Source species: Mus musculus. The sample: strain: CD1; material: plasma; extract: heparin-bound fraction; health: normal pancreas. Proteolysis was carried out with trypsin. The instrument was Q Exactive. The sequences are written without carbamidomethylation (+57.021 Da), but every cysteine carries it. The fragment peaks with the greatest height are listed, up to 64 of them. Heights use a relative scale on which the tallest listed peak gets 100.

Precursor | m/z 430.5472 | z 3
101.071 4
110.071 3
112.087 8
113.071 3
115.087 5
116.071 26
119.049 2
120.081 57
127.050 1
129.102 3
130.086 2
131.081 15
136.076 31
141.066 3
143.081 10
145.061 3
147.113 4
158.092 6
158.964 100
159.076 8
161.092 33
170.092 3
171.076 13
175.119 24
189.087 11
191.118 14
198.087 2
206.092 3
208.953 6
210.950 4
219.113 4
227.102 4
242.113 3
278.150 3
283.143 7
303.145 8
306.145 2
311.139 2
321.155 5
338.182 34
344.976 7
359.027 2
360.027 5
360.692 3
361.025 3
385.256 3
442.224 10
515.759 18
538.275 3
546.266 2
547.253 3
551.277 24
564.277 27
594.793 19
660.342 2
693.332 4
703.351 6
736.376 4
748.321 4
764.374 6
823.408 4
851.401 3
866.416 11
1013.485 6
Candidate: TSAFYRPEYR, 0.99
Modifications: none
Mass error: -0.2 ppm
Intensity explained: 63%
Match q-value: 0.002
From protein: Plasma kallikrein (Klkb1, P26262)
Organism: Mus musculus
Neutral mass: 1288.620 Da
Interpreted peaks: imm(R-NH3) 112.09; imm(F) 120.08; int(SA-CO) 131.08; imm(Y) 136.08; int(SA-H2O) 141.07; y1-NH3 158.09; int(SA) 159.08; a2 161.09; b2-H2O 171.08; y1 175.12; b2 189.09; int(AF-CO) 191.12; int(AF) 219.11; int(PE) 227.10; b3-H2O 242.11; int(FY-CO) 283.14; int(SAF) 306.15; int(FY) 311.14; y2-NH3 321.16; y2 338.18; y5(2+) 360.69; y6(2+) 442.22; y7(2+) 515.76; int(AFYR) 538.28; y4-H2O 546.27; y4-NH3 547.25; y8(2+) 551.28; y4 564.28; y9(2+) 594.79; y5-NH3 703.35; b7 823.41; y6-NH3 866.42; y7-NH3 1013.49